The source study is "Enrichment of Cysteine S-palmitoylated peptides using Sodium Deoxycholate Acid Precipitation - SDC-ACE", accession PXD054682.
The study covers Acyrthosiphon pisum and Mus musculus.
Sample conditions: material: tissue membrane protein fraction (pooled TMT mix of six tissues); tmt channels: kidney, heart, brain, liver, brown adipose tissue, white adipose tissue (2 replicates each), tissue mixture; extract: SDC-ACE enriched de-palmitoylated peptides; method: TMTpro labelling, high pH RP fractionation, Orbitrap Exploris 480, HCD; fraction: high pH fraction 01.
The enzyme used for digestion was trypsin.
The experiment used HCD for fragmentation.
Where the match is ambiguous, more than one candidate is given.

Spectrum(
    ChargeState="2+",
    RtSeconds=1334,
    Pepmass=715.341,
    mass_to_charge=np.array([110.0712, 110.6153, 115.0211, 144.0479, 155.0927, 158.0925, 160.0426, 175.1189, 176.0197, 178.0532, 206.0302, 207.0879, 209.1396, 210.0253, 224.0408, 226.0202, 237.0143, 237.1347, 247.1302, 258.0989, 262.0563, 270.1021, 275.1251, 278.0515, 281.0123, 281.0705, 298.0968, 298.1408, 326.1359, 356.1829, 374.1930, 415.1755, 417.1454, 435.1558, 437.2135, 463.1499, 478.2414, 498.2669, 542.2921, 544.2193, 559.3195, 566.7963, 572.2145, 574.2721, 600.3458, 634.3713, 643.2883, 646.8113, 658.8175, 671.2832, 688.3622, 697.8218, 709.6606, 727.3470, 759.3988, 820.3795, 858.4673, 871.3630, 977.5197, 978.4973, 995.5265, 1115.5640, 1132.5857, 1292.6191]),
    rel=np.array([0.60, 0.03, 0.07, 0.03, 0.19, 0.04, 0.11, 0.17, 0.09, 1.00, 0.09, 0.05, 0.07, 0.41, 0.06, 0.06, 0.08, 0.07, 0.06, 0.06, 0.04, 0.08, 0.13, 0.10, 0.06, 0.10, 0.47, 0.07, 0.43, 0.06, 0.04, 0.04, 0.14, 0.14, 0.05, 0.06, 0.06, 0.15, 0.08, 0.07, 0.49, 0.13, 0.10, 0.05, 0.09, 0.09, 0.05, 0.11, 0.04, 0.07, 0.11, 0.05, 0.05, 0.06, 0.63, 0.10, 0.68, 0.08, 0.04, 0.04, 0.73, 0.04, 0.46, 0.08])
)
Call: HC[Carbamidomethyl]HHVAEPSLSR (firm, 99%)
Modified residues: carbamidomethylation on C2
Molecular formula: C59H92N22O18S
Monoisotopic mass: 1428.6681 Da
Matched intensity: 62%
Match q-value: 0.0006
Source protein: F-box/LRR-repeat protein 15 (Fbxl15, Q91W61)
Neutral mass: 1428.667 Da
Order not fixed by the main ion series: P8-S11
Fragment assignments: 995.5265 is y9, 858.4673 is y8, 759.3988 is y7, 110.0712 is imm H, 559.3195 is y5, 298.0968 is b2, 1132.5857 is y10, 175.1189 is y1, 498.2669 is y9(2+), 435.1558 is b3, 417.1454 is b3-18, 275.1251 is int. HH, 566.7963 is y10(2+), 646.8113 is y11(2+), 688.3622 is y6, 572.2145 is b4, 542.2921 is y5-17, 1292.6191 is y11, 270.1021 is a2, 871.3630 is b7, 209.1396 is int. HV-28, 671.2832 is b5, 298.1408 is int. AEP, 544.2193 is a4, 237.1347 is int. HV, 247.1302 is int. HH-28, 437.2135 is int. HVAE, 643.2883 is a5, 374.1930 is int. HHV, 978.4973 is y9-17, 977.5197 is y9-18, 158.0925 is y1-17, 1115.5640 is y10-17